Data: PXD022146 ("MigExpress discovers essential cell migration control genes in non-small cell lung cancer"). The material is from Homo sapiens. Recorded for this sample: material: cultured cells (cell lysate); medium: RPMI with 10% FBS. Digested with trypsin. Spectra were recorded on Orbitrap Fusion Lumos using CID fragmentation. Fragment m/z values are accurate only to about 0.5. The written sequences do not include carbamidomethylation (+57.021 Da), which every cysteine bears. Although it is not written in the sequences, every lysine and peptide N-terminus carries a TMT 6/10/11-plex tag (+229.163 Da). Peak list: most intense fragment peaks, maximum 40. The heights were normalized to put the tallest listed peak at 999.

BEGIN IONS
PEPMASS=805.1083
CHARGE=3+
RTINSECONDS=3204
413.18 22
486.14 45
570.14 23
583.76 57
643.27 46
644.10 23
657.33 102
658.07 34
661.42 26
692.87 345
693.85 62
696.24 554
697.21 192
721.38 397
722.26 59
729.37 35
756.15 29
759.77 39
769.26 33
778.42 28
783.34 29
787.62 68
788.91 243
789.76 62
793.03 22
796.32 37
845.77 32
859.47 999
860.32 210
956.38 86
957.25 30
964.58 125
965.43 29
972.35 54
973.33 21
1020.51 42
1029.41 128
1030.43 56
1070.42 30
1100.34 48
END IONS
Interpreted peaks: 486.14: y4; 696.24: y6; 972.35: y8; 1029.41: y9; 729.37: y13^2; 413.18: b5^2; 956.38: b6; 583.76: b8^2; 657.33: b9^2; 692.87: b10^2; 721.38: b11^2; 859.47: b13^2; 964.58: b15^2; 1070.42: b17^2; 697.21: y6 iso1; 957.25: b6 iso1; 973.33: y8 iso1; 1030.43: y9 iso1
Potential peptides:
#1 VHMEVMPLFAGYLPLPDVR (very strong, 99%)
Modified residues: only the fixed ones
Elemental formula: C110[13C]4H178N25[15N]O27S2
Monoisotopic mass: 2412.2901 Da
Precursor error: +5.4 ppm
Explained intensity: 73%
Backbone bonds with an ion: 9 of 18
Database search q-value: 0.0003
Protein: Trafficking protein particle complex subunit 10 (TRAPPC10, P48553)
Location: 1145-1163
Protein's organism: Homo sapiens
Measured neutral mass: 2412.303 Da